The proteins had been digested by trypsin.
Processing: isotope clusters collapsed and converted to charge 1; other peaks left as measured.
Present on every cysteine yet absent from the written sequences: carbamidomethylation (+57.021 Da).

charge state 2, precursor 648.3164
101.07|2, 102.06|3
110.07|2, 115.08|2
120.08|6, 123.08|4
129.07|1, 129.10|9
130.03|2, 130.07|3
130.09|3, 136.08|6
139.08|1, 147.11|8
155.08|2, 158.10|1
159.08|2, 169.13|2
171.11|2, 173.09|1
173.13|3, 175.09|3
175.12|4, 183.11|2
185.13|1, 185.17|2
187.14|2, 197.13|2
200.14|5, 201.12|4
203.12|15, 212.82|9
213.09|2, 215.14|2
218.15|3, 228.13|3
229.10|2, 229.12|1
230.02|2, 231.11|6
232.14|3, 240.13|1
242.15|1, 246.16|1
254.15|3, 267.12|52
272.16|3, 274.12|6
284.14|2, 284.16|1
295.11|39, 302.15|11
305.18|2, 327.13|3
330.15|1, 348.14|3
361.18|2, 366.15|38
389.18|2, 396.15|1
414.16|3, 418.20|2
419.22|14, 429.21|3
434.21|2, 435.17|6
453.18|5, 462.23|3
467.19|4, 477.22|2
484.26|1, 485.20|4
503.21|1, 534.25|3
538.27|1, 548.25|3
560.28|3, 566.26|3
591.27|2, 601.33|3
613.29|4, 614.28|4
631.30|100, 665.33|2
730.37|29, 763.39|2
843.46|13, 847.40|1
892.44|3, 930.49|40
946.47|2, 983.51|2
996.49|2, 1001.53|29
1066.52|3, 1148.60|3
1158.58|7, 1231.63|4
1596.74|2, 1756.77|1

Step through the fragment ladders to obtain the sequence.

The neutral mass calculated from the precursor m/z 648.3164 and charge 2+ is 1294.618 Da.

y series, C-terminal residue first, counted from water plus a proton (19.018):
y1 147.11: +128.09 = K
y2 218.15: +71.04 = A
y3 305.18: +87.03 = S
y4 419.22: +114.04 = N
y5 534.25: +115.03 = D
y6 631.30: +97.05 = P
y7 730.37: +99.07 = V
y8 843.46: +113.09 = L/I
y9 930.49: +87.03 = S
y10 1001.53: +71.04 = A
y11 1148.60: +147.07 = F
Last y -> MH+ (whole peptide): 147.03 = M(+15.99)

b series, N-terminal residue first, counted from a proton (1.007):
b2 295.11: +294.10 = tentatively F + M(+15.99), or M + Y, order unknown
b3 366.15: +71.04 = A
b4 453.18: +87.03 = S
b5 566.26: +113.08 = L/I
b6 665.33: +99.07 = V

The peptide M(+15.99)FASLVPDNSAK is the match, with a theoretical mass of 1294.623 Da. Caveat: nothing in these steps tells L from I.

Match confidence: secure
Assigned peaks: 120.08 = immonium F | 129.10 = y1-H2O | 130.09 = y1-NH3 | 147.11 = y1 | 159.08 = int(AS) | 169.13 = int(VP-CO) | 197.13 = int(VP) | 200.14 = y2-H2O | 201.12 = y2-NH3 | 213.09 = int(PD) | 218.15 = y2 | 231.11 = b2-CH4SO | 254.15 = int(ASL-H2O) | 267.12 = a2 | 272.16 = int(ASL) | 295.11 = b2 | 302.15 = b3-CH4SO | 305.18 = y3 | 327.13 = int(PDN) | 348.14 = b3-H2O | 366.15 = b3 | 389.18 = b4-CH4SO | 414.16 = int(PDNS) | 419.22 = y4 | 435.17 = b4-H2O | 453.18 = b4 | 485.20 = int(PDNSA) | 534.25 = y5 | 538.27 = a5 | 548.25 = b5-H2O | 566.26 = b5 | 601.33 = b6-CH4SO | 613.29 = y6-H2O | 614.28 = y6-NH3 | 631.30 = y6 | 665.33 = b6 | 730.37 = y7 | 843.46 = y8 | 930.49 = y9 | 983.51 = y10-H2O | 1001.53 = y10 | 1148.60 = y11